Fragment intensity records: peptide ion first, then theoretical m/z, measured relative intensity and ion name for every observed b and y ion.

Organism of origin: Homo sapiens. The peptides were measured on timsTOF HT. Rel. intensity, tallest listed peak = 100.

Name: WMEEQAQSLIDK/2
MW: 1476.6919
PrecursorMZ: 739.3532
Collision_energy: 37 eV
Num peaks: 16
262.140 69 y2
318.127 53 b2
375.224 61 y3
447.170 100 b3
488.308 45 y4
575.340 63 y5
576.212 17 b4
703.398 45 y6
704.271 13 b5
774.436 32 y7
775.308 20 b6
902.494 15 y8
1031.537 42 y9
1160.579 52 y10
1216.567 48 b10
1291.620 44 y11

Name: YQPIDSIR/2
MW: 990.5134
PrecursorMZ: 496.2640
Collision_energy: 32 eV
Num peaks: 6
292.129 22 b2
375.235 38 y3
490.262 17 y4
603.346 25 y5
700.399 100 y6
828.457 20 y7

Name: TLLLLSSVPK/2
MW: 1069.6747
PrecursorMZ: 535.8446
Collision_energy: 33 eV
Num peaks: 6
244.166 23 y2
328.223 100 b3
517.298 87 y5
630.382 36 y6
743.466 77 y7
856.550 45 y8

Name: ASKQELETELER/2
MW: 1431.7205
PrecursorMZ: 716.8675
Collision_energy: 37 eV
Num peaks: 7
415.230 43 b4
647.336 100 y5
776.378 38 y6
786.399 77 b7
889.463 47 y7
1018.505 80 y8
1146.564 25 y9

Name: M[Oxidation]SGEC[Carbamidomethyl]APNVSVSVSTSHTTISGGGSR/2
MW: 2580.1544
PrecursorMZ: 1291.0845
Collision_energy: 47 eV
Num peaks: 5
421.139 42 b4
520.247 100 y6
652.207 39 b6
962.371 40 b9
1247.597 38 y13

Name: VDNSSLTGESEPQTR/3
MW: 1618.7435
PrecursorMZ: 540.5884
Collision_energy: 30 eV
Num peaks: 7
329.146 100 b3
503.210 24 b5
616.294 32 b6
717.341 62 b7
717.353 30 y6
990.437 22 b10
1004.464 38 y9